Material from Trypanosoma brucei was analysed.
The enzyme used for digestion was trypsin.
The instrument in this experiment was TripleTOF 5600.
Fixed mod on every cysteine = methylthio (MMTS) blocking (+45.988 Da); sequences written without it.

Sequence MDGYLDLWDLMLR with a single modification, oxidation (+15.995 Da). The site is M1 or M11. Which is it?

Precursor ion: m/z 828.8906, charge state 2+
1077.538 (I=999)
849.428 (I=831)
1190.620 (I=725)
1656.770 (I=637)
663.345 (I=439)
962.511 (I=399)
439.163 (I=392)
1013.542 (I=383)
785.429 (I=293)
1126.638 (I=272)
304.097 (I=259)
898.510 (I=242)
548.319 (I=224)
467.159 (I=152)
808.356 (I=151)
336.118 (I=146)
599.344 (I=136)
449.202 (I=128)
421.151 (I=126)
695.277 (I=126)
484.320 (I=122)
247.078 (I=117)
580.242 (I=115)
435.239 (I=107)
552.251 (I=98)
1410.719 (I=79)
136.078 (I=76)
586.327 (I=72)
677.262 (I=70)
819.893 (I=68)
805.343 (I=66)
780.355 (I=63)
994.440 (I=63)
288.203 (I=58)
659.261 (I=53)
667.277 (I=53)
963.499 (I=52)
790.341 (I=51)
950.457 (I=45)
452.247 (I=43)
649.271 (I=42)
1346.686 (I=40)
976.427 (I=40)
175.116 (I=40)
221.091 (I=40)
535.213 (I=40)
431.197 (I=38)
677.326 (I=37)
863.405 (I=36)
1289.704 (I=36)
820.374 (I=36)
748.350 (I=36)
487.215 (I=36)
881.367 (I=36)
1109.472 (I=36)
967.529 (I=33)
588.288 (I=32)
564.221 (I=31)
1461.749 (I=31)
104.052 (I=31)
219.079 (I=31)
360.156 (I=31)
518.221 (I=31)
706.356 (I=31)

Site: M11. Peptide: MDGYLDLWDLM[+15.9949]LR. Putting the modification on M11 matches y6 at 849.428, y8 at 1077.538 and y9 at 1190.620; putting it on M1 does not.

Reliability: very strong, 99%
Marked peaks:
imm. M	104.052
imm. Y	136.078
y1	175.116
a2	219.079
internal GY	221.091
b2	247.078
y2	288.203
b3	304.097
internal DGY	336.118
y3	435.239
a4	439.163
internal DGYL	449.202
b4	467.159
y4-CH4SO	484.320
y4	548.319
a5	552.251
b5	580.242
y5-CH4SO	599.344
y5	663.345
a6	667.277
b6-H2O	677.262
b6	695.277
a7	780.355
y6-CH4SO	785.429
b7-H2O	790.341
b7	808.356
precursor-H2O^2+	819.893
precursor-NH3^2+	820.374
y6	849.428
y7-CH4SO	898.510
y7	962.511
y7 M+1	963.499
b8-H2O	976.427
b8	994.440
y8-CH4SO	1013.542
y8	1077.538
b9	1109.472
y9-CH4SO	1126.638
y9	1190.620
y10-CH4SO	1289.704
y11	1410.719
y12-CH4SO	1461.749
precursor	1656.770